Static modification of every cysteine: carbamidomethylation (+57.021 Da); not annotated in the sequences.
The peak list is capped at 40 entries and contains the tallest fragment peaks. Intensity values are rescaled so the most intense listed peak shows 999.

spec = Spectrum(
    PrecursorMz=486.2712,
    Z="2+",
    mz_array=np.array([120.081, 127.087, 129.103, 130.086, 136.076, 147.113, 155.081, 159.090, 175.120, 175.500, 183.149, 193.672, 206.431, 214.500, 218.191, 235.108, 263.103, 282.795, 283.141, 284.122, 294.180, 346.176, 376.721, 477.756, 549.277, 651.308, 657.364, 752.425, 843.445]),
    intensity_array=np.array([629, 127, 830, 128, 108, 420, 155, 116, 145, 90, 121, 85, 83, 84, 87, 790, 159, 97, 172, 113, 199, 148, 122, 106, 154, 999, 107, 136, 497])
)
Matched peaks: y1 +K (147.113); y2 +F (294.180); y5 +YTV (657.364); y6 +W (843.445); y1-H2O (129.103); y1-NH3 (130.086); precursor-NH3^2+ (477.756); Imm-F (120.081); Imm-Y (136.076); Imm-W (159.090)
Proposed peptide: KWYTVFK
P(correct): 95%
Lower-ranked matches: n/a
Theoretical neutral mass: 970.5276 Da | Error: +0.2 ppm | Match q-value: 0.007 | Species: Spodoptera frugiperda | Order taken from the database: Y3-V5

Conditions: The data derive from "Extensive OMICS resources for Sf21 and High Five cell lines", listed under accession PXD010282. The study covers Spodoptera frugiperda and Trichoplusia ni. Proteins were subjected to digestion with trypsin. Processing: isotope clusters collapsed and converted to charge 1; other peaks left as measured.